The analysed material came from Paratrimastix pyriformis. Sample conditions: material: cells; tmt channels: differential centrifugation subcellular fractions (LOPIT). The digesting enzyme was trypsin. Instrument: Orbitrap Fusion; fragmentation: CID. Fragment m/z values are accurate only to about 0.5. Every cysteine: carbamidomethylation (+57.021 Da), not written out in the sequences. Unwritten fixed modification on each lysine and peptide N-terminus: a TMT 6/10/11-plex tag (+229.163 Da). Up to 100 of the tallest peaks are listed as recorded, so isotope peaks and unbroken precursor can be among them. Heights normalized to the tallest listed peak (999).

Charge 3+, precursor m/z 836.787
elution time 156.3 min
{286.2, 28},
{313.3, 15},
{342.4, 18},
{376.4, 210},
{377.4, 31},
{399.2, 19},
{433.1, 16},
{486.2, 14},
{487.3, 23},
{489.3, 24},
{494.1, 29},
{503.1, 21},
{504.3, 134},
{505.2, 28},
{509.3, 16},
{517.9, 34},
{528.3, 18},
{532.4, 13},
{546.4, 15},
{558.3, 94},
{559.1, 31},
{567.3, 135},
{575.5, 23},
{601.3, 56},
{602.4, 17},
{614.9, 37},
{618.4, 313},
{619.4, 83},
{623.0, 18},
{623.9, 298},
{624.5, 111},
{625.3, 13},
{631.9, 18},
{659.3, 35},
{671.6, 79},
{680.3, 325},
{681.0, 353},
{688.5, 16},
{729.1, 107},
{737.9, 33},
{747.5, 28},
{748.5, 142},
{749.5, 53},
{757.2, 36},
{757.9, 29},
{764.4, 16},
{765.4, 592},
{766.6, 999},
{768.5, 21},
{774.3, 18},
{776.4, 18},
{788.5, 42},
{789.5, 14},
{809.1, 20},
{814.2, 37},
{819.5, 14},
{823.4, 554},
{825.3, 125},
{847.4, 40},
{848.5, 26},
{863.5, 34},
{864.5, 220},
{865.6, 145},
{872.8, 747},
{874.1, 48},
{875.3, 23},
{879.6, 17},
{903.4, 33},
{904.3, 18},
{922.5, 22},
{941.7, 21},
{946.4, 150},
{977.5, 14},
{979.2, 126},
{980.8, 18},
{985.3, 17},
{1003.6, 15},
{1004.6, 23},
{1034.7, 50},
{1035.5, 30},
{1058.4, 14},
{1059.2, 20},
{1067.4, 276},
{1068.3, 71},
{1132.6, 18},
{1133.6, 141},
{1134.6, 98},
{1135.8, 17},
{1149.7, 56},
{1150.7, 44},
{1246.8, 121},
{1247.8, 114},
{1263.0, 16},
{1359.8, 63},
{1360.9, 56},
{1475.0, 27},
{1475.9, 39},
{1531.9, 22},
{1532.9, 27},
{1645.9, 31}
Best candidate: LGGAMEDTELIDGLVFNQK
Probability: 99%
Other candidates: nothing close
Cleavages seen: 15 of 18
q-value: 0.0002
Interpreted peaks:
y1	376.4
y1 isotope	377.4
y2-NH3	487.3
y6 2+	489.3
y2	504.3
y2 isotope	505.2
y7 2+	517.9
b4	528.3
b9-H2O 2+	558.3
b9 2+	567.3
y3-NH3	601.3
y3-NH3 isotope	602.4
b10-H2O 2+	614.9
y3	618.4
y3 isotope	619.4
b10 2+	623.9
b5	659.3
b11 2+	680.3
b12-H2O 2+	729.1
b12 2+	737.9
y4-H2O	747.5
y4-NH3	748.5
y4-NH3 isotope	749.5
y4	765.4
b13 2+	766.6
b6	788.5
b6 isotope	789.5
b14 2+	823.4
b15-H2O 2+	863.5
y5	864.5
y5 isotope	865.6
b15 2+	872.8
b7	903.4
b7 isotope	904.3
b16 2+	946.4
b8	1004.6
y7	1034.7
y7 isotope	1035.5
b18 2+	1067.4
b9	1133.6
b9 isotope	1134.6
y8	1149.7
y8 isotope	1150.7
b10	1246.8
b10 isotope	1247.8
b11	1359.8
b11 isotope	1360.9
b13	1531.9